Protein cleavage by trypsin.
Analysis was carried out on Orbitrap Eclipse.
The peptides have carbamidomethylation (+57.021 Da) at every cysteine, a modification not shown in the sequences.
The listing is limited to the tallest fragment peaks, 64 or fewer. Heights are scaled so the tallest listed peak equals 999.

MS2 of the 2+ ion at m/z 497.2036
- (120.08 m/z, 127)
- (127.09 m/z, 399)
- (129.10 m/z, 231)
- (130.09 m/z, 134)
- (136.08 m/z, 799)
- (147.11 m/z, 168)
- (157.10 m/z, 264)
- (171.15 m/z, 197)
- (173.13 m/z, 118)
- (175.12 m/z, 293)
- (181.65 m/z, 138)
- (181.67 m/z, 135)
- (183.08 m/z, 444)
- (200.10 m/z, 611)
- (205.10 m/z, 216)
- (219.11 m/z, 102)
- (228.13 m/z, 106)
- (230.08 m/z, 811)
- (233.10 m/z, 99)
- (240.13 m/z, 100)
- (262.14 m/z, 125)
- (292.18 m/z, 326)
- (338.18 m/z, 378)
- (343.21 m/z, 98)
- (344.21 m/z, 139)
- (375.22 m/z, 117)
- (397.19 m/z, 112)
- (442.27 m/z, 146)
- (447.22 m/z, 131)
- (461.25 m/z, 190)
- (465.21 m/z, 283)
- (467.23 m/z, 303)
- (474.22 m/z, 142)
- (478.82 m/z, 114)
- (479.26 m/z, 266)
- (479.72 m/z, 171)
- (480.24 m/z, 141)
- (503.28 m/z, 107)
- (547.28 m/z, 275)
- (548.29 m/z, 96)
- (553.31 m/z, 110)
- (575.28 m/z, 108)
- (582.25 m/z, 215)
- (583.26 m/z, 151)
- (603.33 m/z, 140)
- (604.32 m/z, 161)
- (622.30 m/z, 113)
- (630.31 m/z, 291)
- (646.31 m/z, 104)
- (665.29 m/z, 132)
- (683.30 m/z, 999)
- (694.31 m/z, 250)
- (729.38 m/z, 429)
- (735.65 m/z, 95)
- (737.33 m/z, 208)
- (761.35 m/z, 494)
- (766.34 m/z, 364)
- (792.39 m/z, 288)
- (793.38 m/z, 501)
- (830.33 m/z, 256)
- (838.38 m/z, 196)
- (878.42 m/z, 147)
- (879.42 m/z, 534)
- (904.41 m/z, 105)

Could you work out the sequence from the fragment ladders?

The neutral mass is 992.393 Da for the 2+ precursor at m/z 497.2036.

Here is the y series, read from the C-terminus and starting from water plus a proton (19.018):
y1 175.12: +156.10 = R
y2 338.18: +163.06 = Y
y3 467.23: +129.05 = E
y4 582.25: +115.02 = D
y5 683.30: +101.05 = T
y6 830.33: +147.03 = M(+15.99)
Whole peptide (MH+) minus the last y ion: 163.07 = Y

The matching peptide is YM(ox)TDEYR; 992.391 Da is its calculated mass.

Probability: 0.99
Peak annotations:
* 175.12 = y1
* 338.18 = y2
* 467.23 = y3
* 582.25 = y4
* 683.30 = y5
* 830.33 = y6
* 665.29 = y5-H2O
* 766.34 = y6-CH4SO
* 465.21 = precursor-CH4SO++
* 136.08 = immonium Y
Apparently also in the isolation window: AQVM(ox)GDLDK, charge 2, m/z 496.74; its peaks: y1 147.11, b2 200.10, y2 262.14, y3 375.22, y5 547.28, y6 694.31, y7 793.38